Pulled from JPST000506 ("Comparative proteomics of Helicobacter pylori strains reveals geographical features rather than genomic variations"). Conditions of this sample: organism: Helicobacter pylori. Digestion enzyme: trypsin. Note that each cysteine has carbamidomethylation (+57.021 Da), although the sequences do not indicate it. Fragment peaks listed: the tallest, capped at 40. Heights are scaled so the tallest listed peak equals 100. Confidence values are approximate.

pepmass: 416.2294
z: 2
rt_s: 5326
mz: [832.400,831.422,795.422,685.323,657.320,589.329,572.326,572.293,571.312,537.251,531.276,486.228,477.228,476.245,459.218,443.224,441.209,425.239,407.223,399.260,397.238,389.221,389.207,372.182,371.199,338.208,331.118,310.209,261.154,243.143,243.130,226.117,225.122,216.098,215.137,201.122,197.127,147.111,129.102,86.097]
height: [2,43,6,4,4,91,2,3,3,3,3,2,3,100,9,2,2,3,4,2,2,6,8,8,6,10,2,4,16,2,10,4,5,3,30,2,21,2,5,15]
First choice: EILSQNK
ID confidence: weak
Next best: EIISQNK, weak
The I/L forms fit the peaks equally well.
Identified fragments under the best match: 147.111 = y1; 261.154 = y2; 389.221 = y3; 476.245 = y4; 589.329 = y5; 243.130 = b2; 571.312 = b5; 129.102 = y1-H2O; 243.143 = y2-H2O; 371.199 = y3-H2O; 372.182 = y3-NH3; 459.218 = y4-NH3; 572.293 = y5-NH3; 225.122 = b2-H2O; 338.208 = b3-H2O; 425.239 = b4-H2O; 215.137 = a2; 407.223 = prec-H2O²⁺; 201.122 = LS internal; 216.098 = SQ internal; 443.224 = LSQN internal; 86.097 = L/I immonium